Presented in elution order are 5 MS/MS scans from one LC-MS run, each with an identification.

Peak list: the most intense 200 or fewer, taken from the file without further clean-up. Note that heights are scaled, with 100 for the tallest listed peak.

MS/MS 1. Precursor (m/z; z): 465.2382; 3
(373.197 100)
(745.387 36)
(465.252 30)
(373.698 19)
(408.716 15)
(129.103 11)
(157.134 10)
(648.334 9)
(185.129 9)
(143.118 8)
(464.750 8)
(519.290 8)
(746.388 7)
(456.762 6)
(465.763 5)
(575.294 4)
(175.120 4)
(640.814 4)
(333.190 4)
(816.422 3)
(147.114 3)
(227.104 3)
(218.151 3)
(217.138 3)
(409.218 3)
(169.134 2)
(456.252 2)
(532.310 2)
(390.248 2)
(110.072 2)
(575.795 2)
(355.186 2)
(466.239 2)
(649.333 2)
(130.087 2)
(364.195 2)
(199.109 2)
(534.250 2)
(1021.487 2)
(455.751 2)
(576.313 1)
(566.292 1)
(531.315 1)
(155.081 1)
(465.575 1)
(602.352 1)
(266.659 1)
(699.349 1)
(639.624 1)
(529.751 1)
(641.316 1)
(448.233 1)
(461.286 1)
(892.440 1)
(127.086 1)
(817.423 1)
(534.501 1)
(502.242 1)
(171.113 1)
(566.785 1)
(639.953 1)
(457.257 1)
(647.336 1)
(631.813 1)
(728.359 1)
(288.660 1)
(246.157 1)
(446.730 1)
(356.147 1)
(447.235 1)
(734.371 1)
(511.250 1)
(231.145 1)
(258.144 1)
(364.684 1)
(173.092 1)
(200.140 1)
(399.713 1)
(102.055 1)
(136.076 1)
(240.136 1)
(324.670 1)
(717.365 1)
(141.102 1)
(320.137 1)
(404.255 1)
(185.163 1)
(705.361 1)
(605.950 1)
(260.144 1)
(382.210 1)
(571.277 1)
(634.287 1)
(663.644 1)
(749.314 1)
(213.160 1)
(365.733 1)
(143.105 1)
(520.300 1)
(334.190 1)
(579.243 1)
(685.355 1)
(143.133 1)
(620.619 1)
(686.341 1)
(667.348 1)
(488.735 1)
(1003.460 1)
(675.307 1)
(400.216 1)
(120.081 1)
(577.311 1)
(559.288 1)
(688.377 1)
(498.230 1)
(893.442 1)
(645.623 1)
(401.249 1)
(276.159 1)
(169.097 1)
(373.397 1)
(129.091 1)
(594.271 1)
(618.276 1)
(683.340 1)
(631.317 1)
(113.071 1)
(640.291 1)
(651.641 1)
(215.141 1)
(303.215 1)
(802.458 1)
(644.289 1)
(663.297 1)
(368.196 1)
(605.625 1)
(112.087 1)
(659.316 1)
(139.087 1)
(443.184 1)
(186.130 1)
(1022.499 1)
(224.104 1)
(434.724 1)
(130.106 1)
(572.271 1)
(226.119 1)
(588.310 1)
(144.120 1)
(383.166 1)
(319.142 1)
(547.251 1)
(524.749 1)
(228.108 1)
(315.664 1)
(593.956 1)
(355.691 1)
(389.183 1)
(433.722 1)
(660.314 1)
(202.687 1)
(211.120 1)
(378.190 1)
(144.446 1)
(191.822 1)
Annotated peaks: 102.06 = immonium E | 129.10 = y1-H2O | 130.09 = y1-NH3 | 130.11 = y1-H2O 13C | 147.11 = y1 | 217.14 = a2 | 258.14 = y2-H2O | 266.66 = y5^2 | 276.16 = y2 | 404.26 = y3 | 502.24 = y10-H2O^2 | 511.25 = y10^2 | 532.31 = y5 | 559.29 = b5 | 566.29 = y11-H2O^2 | 566.79 = y11-NH3^2 | 575.29 = y11^2 | 575.80 = y11^2 13C | 631.81 = y12-H2O^2 | 640.81 = y12^2 | 641.32 = y12^2 13C | 647.34 = y6 | 734.37 = y7 | 892.44 = y9 | 893.44 = y9 13C | 1021.49 = y10 | 1022.50 = y10 13C
Shortlist:
1) LMKEGTSDGAKEK [90%]
Formula: C57H100N16O22S; Theoretical neutral mass: 1392.6919 Da; Intensity explained: 11%; Bonds covered: 11 of 12; From protein: Desulfoferrodoxin (dfx, P20418); Organism: Nitratidesulfovibrio vulgaris; Precursor neutral mass: 1392.693 Da
Looks chimeric with: IAPEESKR, 2+, precursor 465.26. Ions: 175.12 = y1 | 185.13 = b2 | 303.22 = y2 | 390.25 = y3 | 519.29 = y4 | 648.33 = y5 | 745.39 = y6 | 816.42 = y7

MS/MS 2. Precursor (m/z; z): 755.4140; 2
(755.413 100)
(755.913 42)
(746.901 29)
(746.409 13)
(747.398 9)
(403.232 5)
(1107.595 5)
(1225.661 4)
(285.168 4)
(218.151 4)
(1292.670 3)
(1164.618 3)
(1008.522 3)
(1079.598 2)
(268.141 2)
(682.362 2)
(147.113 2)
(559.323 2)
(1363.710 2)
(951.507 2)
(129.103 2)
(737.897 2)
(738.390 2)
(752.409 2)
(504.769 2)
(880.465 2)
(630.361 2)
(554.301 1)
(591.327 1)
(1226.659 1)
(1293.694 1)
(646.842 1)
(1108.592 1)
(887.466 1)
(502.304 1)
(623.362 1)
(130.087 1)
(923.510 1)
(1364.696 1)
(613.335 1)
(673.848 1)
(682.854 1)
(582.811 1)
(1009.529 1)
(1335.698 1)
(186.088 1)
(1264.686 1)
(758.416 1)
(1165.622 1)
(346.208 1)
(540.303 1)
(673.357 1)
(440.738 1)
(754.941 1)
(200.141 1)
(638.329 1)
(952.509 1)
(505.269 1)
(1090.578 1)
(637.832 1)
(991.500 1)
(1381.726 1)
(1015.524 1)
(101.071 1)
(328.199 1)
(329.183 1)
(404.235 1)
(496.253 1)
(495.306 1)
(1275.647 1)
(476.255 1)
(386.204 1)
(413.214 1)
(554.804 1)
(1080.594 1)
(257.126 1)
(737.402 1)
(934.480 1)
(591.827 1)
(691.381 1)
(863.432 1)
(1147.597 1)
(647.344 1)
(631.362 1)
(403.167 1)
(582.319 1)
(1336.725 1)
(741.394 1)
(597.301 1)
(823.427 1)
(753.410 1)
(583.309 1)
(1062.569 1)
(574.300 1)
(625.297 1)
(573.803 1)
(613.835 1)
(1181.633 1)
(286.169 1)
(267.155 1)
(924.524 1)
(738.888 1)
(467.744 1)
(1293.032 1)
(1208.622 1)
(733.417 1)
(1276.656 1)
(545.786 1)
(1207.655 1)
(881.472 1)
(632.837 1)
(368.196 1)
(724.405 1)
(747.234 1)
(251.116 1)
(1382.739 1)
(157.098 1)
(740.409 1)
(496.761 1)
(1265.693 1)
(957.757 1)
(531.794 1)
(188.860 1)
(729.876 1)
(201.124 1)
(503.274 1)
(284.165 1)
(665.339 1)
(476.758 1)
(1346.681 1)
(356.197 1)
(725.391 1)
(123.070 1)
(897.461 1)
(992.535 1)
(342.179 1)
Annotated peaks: 101.07 = a1 | 129.10 = y1-H2O | 130.09 = y1-NH3 | 147.11 = y1 | 157.10 = internal GV | 186.09 = internal GQ | 200.14 = y2-H2O | 201.12 = y2-NH3 | 218.15 = y2 | 257.13 = internal QAG | 267.16 = b2-H2O | 268.14 = b2-NH3 | 285.17 = b2 | 286.17 = b2 13C | 328.20 = y3-H2O | 329.18 = y3-NH3 | 342.18 = internal GVGQ | 346.21 = y3 | 356.20 = internal QAGV | 386.20 = y4-NH3 | 403.23 = y4 | 404.24 = y4 13C | 440.74 = b7^2 | 467.74 = b8-NH3^2 | 476.26 = b8^2 | 476.76 = b8^2 13C | 495.31 = b4 | 496.25 = b9-NH3^2 | 502.30 = y5 | 504.77 = b9^2 | 505.27 = b9^2 13C | 545.79 = b10-NH3^2 | 554.30 = b10^2 | 554.80 = b10^2 13C | 559.32 = y6 | 573.80 = b11-H2O^2 | 574.30 = b11-NH3^2 | 582.81 = b11^2 | 583.31 = b11^2 13C | 613.34 = y12^2 | 613.84 = y12^2 13C | 623.36 = b5 | 630.36 = y7 | 631.36 = y7 13C | 637.83 = b12-H2O^2 | 638.33 = b12-NH3^2 | 646.84 = b12^2 | 647.34 = b12^2 13C | 673.36 = b13-H2O^2 | 673.85 = b13-NH3^2 | 682.36 = b13^2 | 691.38 = y13^2 | 741.39 = y8-NH3 | 746.41 = precursor-H2O^2 | 746.90 = precursor-NH3^2 | 747.40 = precursor-NH3^2 13C | 752.41 = b6 | 753.41 = b6 13C | 755.41 = precursor^2 | 755.91 = precursor^2 13C | 758.42 = y8 | 863.43 = b7-NH3 | 880.47 = b7 | 881.47 = b7 13C | 887.47 = y9 | 923.51 = a8 | 934.48 = b8-NH3 | 951.51 = b8 | 952.51 = b8 13C | 991.50 = b9-NH3 | 1008.52 = b9 | 1009.53 = b9 13C | 1015.52 = y10 | 1079.60 = a10 | 1080.59 = a10 13C | 1090.58 = b10-NH3 | 1107.60 = b10 | 1108.59 = b10 13C | 1147.60 = b11-NH3 | 1164.62 = b11 | 1165.62 = b11 13C | 1207.66 = y12-H2O | 1208.62 = y12-NH3 | 1225.66 = y12 | 1226.66 = y12 13C | 1264.69 = a12 | 1265.69 = a12 13C | 1275.65 = b12-NH3 | 1276.66 = b12-NH3 13C | 1292.67 = b12 | 1346.68 = b13-NH3 | 1363.71 = b13
Shortlist:
1) QRPLQEQAGVGQAK [99%]
Formula: C63H108N22O21; Theoretical neutral mass: 1508.8059 Da; Intensity explained: 94%; Bonds covered: 12 of 13; From protein: M18 family aminopeptidase (DVU_2884, Q727H1); Organism: Nitratidesulfovibrio vulgaris; Precursor neutral mass: 1508.813 Da

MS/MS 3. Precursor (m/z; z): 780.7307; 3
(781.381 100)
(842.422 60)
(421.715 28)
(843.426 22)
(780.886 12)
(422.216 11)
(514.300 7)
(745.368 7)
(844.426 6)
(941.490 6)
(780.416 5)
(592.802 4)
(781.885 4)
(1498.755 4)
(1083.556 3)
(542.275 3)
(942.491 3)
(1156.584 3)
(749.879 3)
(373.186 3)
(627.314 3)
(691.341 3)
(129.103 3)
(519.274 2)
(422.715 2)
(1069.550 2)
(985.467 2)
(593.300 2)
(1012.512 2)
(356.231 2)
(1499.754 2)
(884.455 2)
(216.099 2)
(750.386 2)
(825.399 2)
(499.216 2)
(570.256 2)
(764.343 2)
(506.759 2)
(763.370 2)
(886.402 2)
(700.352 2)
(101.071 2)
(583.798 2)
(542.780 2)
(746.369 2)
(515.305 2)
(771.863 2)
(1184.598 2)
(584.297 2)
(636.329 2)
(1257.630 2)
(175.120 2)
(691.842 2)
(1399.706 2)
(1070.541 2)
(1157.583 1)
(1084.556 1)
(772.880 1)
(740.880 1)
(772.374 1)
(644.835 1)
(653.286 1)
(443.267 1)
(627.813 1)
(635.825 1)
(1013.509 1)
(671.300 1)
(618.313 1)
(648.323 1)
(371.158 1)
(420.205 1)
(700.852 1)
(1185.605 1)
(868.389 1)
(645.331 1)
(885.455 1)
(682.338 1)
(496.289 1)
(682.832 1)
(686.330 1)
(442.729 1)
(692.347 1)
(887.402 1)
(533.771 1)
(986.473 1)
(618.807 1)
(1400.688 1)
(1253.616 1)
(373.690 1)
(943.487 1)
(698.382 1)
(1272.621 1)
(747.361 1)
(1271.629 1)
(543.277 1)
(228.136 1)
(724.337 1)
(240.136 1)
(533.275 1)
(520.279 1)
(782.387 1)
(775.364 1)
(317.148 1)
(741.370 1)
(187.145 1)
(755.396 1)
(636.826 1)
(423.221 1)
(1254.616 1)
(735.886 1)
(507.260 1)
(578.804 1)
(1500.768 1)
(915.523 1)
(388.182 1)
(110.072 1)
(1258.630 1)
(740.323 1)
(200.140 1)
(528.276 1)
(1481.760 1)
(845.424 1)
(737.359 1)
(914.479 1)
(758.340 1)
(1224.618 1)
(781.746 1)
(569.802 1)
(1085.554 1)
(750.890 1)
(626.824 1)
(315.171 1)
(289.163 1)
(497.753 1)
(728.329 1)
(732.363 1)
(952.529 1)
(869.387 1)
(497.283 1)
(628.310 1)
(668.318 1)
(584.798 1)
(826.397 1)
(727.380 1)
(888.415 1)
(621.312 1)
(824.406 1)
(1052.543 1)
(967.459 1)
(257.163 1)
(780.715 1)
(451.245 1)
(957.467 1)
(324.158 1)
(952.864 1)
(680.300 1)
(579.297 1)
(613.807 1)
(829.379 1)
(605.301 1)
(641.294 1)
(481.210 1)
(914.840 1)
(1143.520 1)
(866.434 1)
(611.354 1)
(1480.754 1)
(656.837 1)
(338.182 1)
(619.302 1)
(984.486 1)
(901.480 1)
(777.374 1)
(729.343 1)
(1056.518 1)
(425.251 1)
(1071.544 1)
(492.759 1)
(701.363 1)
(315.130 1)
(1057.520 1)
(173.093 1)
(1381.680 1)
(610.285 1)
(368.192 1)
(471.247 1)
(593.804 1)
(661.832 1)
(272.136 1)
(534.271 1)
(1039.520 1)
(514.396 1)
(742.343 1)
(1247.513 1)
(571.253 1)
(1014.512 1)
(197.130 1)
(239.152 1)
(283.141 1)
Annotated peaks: 101.07 = immonium Q | 173.09 = internal AT | 175.12 = y1 | 197.13 = internal VP | 200.14 = internal QV-CO | 216.10 = internal SQ | 228.14 = internal QV | 239.15 = b2-H2O | 240.14 = b2-NH3 | 257.16 = b2 | 272.14 = y2-NH3 | 289.16 = y2 | 315.13 = internal GEQ | 317.15 = internal TSQ | 324.16 = internal PPE | 356.23 = b3 | 371.16 = internal PSGE | 373.19 = y6^2 | 373.69 = y6^2 13C | 388.18 = internal QATS | 420.21 = y3 | 421.72 = y7^2 | 422.22 = y7^2 13C | 422.72 = y7^2 13C2 | 423.22 = y7^2 13C3 | 425.25 = b4-H2O | 442.73 = b9^2 | 443.27 = b4 | 471.25 = y8^2 | 496.29 = b5-H2O | 497.75 = b10-H2O^2 | 499.22 = internal PSGEQ | 506.76 = b10^2 | 507.26 = b10^2 13C | 514.30 = b5 | 515.31 = b5 13C | 519.27 = y4 | 520.28 = y4 13C | 533.28 = b11-H2O^2 | 542.28 = b11^2 | 542.78 = b11^2 13C | 543.28 = b11^2 13C2 | 570.26 = internal PSGEQA | 571.25 = internal PEVMN | 583.80 = b12-H2O^2 | 584.30 = b12-H2O^2 13C | 584.80 = b12-H2O^2 13C2 | 592.80 = b12^2 | 593.30 = b12^2 13C | 593.80 = b12^2 13C2 | 611.35 = b6 | 627.31 = b13-H2O^2 | 627.81 = b13-H2O^2 13C | 628.31 = b13-H2O^2 13C2 | 648.32 = y5 | 691.34 = b14-H2O^2 | 691.84 = b14-H2O^2 13C | 692.35 = b14-H2O^2 13C2 | 698.38 = b7 | 700.35 = b14^2 | 700.85 = b14^2 13C | 740.88 = b15-H2O^2 | 741.37 = b15-NH3^2 | 745.37 = y6 | 746.37 = y6 13C | 749.88 = b15^2 | 750.39 = b15^2 13C | 750.89 = b15^2 13C2 | 824.41 = y7-H2O | 825.40 = y7-NH3 | 826.40 = y7-NH3 13C | 842.42 = y7 | 843.43 = y7 13C | 844.43 = y7 13C2 | 845.42 = y7 13C3 | 866.43 = b9-H2O | 884.46 = b9 | 885.46 = b9 13C | 941.49 = y8 | 942.49 = y8 13C | 943.49 = y8 13C2 | 1012.51 = b10 | 1013.51 = b10 13C | 1014.51 = b10 13C2 | 1069.55 = y9 | 1083.56 = b11 | 1084.56 = b11 13C | 1085.55 = b11 13C2 | 1156.58 = y10 | 1157.58 = y10 13C | 1184.60 = b12 | 1185.61 = b12 13C | 1253.62 = b13-H2O | 1254.62 = b13-H2O 13C | 1257.63 = y11 | 1258.63 = y11 13C | 1271.63 = b13 | 1381.68 = b14-H2O | 1480.75 = b15-H2O | 1481.76 = b15-H2O 13C | 1498.76 = b15 | 1499.75 = b15 13C | 1500.77 = b15 13C2
Shortlist:
1) KQVSAPSGEQATSQVPPEVMNR [99%]
Formula: C97H162N30O35S; Theoretical neutral mass: 2339.1540 Da; Intensity explained: 59%; Bonds covered: 19 of 21; From protein: TPR domain protein (DVU_2579, Q728M4); Organism: Nitratidesulfovibrio vulgaris; Precursor neutral mass: 2339.170 Da

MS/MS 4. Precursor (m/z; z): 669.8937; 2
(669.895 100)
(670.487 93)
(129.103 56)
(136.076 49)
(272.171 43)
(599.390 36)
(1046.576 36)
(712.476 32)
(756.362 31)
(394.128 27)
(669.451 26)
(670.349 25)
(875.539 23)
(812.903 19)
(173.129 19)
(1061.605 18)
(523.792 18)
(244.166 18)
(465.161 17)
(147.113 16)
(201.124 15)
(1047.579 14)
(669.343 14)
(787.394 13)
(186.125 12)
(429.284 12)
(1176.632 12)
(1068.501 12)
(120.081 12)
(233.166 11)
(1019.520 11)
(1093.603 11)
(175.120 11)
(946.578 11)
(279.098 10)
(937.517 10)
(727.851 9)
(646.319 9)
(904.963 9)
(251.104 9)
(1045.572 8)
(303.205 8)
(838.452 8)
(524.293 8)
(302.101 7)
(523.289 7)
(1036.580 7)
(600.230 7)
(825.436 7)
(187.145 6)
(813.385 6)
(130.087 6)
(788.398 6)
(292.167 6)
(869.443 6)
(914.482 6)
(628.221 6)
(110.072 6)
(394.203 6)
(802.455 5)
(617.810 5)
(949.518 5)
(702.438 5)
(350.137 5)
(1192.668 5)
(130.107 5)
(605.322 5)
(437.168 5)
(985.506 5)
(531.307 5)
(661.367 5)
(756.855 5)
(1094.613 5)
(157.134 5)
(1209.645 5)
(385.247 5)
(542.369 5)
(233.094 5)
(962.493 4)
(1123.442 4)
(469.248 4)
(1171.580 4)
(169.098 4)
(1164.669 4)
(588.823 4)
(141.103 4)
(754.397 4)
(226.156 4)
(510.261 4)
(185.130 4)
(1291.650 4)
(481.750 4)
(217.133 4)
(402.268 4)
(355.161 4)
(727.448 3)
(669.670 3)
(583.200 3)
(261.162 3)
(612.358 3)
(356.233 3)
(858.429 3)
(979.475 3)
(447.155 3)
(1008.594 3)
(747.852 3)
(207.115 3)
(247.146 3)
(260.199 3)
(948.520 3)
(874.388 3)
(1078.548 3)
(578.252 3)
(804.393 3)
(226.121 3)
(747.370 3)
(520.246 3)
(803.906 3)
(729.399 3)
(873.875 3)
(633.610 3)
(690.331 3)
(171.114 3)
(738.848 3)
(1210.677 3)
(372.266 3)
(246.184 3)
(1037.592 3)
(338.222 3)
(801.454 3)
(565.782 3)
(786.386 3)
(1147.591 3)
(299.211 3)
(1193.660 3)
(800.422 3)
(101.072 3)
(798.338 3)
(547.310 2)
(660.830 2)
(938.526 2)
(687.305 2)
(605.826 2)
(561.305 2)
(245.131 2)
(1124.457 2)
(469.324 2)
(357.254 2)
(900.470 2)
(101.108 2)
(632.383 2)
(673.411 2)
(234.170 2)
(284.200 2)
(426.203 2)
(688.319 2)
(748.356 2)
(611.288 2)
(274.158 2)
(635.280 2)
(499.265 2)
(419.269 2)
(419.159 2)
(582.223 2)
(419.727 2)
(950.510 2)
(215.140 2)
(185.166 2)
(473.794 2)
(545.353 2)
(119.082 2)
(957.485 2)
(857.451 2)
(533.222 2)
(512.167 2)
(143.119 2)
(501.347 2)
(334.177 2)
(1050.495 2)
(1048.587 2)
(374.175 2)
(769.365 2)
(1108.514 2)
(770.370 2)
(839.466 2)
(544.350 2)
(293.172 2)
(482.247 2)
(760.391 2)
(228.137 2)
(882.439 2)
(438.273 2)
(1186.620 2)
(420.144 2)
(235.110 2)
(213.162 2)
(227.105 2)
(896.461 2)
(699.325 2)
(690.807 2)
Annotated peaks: 101.11 = immonium K | 129.10 = y1-H2O | 130.09 = y1-NH3 | 130.11 = y1-H2O 13C | 147.11 = y1 | 228.14 = b2 | 246.18 = y2 | 303.21 = y3 | 385.25 = y4-NH3 | 402.27 = y4 | 419.73 = b7^2 | 499.27 = b4 | 501.35 = y5 | 547.31 = b10^2 | 612.36 = b5 | 661.37 = precursor-NH3^2 | 669.90 = precursor^2 | 727.45 = y7 | 838.45 = b7 | 937.52 = b8 | 938.53 = b8 13C | 1008.59 = a9 | 1036.58 = b9 | 1037.59 = b9 13C | 1093.60 = b10 | 1094.61 = b10 13C | 1192.67 = b11
Shortlist:
1) LNRDIPEVVGVK [90%]
Formula: C59H103N17O18; Theoretical neutral mass: 1337.7667 Da; Intensity explained: 19%; Bonds covered: 8 of 11; From protein: 4-hydroxy-tetrahydrodipicolinate synthase (dapA, Q72AX2); Organism: Nitratidesulfovibrio vulgaris; Precursor neutral mass: 1337.773 Da
Looks chimeric with: KYPFEQGQVLK, 2+, precursor 668.87. Ions: 260.20 = y2 | 292.17 = b2 | 544.35 = y5 | 801.45 = y7 | 948.52 = y8 | 1045.57 = y9

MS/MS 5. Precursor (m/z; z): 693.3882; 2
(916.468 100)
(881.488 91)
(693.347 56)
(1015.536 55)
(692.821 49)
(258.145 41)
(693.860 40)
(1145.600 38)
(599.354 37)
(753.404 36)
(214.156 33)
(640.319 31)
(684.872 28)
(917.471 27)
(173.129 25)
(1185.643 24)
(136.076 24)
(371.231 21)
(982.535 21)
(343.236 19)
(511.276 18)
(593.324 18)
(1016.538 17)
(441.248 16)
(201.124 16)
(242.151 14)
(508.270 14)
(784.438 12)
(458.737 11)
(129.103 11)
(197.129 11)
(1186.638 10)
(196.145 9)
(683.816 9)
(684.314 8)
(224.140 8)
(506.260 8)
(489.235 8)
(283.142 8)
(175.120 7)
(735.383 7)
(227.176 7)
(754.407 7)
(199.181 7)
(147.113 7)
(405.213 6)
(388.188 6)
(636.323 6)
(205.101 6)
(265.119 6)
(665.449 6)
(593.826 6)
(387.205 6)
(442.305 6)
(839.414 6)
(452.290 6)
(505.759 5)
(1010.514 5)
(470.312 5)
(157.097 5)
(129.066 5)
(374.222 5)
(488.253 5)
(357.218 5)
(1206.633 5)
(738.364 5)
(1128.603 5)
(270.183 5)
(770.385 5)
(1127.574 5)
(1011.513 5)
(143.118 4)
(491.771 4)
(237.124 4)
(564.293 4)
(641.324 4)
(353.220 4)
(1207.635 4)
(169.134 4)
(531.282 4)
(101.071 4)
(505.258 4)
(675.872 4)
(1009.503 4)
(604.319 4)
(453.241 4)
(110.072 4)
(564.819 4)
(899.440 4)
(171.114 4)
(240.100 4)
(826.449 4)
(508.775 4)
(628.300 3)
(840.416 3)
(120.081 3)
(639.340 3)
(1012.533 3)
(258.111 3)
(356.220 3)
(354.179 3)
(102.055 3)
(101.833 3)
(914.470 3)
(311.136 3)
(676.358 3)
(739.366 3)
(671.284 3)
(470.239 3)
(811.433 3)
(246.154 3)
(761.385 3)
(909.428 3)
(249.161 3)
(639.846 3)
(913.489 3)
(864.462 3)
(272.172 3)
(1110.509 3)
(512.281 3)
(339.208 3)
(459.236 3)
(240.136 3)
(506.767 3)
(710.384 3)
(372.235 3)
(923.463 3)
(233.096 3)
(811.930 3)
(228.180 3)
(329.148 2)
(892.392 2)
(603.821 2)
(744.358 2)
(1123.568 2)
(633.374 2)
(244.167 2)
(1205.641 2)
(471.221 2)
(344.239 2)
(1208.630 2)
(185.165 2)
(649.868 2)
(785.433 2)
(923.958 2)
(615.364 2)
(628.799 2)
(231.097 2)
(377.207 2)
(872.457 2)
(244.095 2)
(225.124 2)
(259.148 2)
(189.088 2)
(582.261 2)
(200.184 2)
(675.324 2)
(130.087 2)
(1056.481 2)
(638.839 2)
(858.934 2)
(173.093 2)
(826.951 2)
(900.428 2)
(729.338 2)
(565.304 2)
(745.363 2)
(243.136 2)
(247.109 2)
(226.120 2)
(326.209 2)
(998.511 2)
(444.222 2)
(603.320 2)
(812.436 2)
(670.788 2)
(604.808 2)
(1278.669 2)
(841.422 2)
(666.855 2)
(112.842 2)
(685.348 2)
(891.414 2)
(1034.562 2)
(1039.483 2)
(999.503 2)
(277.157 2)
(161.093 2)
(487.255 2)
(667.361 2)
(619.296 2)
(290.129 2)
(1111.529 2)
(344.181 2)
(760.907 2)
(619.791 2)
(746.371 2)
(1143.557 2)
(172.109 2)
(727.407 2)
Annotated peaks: 101.07 = immonium Q | 102.06 = immonium E | 110.07 = immonium H | 136.08 = immonium Y | 143.12 = internal LG-CO | 171.11 = internal LG | 173.13 = a2 | 175.12 = y1 | 201.12 = b2 | 225.12 = internal IE-H2O | 240.14 = b3-H2O | 243.14 = internal IE | 246.15 = y2 | 249.16 = internal YI-CO | 258.15 = b3 | 259.15 = b3 13C | 270.18 = internal GLV | 277.16 = internal YI | 343.24 = a4 | 344.24 = a4 13C | 353.22 = b4-H2O | 371.23 = b4 | 372.24 = b4 13C | 377.21 = y6^2 | 452.29 = b5-H2O | 458.74 = y7^2 | 459.24 = y7^2 13C | 508.27 = y8^2 | 508.78 = y8^2 13C | 511.28 = y4 | 512.28 = y4 13C | 564.82 = y9^2 | 593.32 = y10^2 | 593.83 = y10^2 13C | 640.32 = y5 | 641.32 = y5 13C | 649.87 = y11^2 | 684.87 = precursor-NH3^2 | 753.40 = y6 | 754.41 = y6 13C | 899.44 = y7-NH3 | 916.47 = y7 | 917.47 = y7 13C | 998.51 = y8-NH3 | 1015.54 = y8 | 1016.54 = y8 13C | 1185.64 = y10 | 1186.64 = y10 13C
Shortlist:
1) SLGLVYIEHQAR [99%]
Formula: C62H100N18O18; Theoretical neutral mass: 1384.7463 Da; Intensity explained: 41%; Bonds covered: 10 of 11; From protein: Formate dehydrogenase, alpha subunit, selenocysteine-containing (fdnG-1, Q72EJ1); Organism: Nitratidesulfovibrio vulgaris; Precursor neutral mass: 1384.762 Da

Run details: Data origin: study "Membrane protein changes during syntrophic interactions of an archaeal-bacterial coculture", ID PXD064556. Species listed for the study: Nitratidesulfovibrio vulgaris str. Hildenborough and Methanococcus maripaludis S2. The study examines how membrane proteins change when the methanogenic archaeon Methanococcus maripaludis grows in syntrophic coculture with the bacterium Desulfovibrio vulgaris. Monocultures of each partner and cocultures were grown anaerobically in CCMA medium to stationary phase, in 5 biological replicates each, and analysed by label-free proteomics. Experimental condition: material: whole cells; medium: CCMA medium, anaerobic, 37 °C; time: stationary phase. Proteins were proteolysed with trypsin. Spectra were recorded on Orbitrap Exploris 480 using HCD fragmentation.